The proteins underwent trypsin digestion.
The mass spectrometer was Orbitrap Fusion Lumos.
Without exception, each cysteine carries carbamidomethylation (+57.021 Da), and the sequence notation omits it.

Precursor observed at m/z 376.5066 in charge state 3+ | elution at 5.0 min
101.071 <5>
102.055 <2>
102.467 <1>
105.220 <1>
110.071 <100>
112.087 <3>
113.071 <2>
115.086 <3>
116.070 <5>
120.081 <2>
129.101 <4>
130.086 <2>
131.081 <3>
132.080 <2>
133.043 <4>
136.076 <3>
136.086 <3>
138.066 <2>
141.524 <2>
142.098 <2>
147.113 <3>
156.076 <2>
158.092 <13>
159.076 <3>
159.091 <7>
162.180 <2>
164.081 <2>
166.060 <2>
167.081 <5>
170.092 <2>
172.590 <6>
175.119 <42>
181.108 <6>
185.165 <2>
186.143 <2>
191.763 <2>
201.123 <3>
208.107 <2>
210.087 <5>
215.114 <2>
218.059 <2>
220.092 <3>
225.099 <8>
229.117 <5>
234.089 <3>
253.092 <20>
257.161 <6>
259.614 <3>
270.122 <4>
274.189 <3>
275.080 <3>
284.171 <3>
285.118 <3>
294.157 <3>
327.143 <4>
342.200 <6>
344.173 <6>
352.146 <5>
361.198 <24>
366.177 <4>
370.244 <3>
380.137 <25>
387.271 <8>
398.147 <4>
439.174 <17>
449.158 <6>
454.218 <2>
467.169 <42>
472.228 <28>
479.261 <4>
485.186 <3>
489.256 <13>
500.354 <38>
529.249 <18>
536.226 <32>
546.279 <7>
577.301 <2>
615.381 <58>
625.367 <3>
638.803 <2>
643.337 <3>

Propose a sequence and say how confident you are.
1. EMHSPGQWR (0.99)

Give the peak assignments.
y_1 +R 175.119
y_2 +W 361.198
y_3 +Q 489.256
y_4 +G 546.279
y_5 +P 643.337
b_3 +EMH 398.147
b_4 +S 485.186
y_1-NH3 158.092
y_2-NH3 344.173
y_2-NH3(2+) 172.590
y_3-NH3 472.228
y_4-NH3 529.249
b_3-H2O 380.137
b_4-H2O 467.169
b_4-H2O(2+) 234.089
a_1 102.055
HS internal 225.099
imm Q 101.071
imm H 110.071
imm R-NH3 112.087
imm W 159.091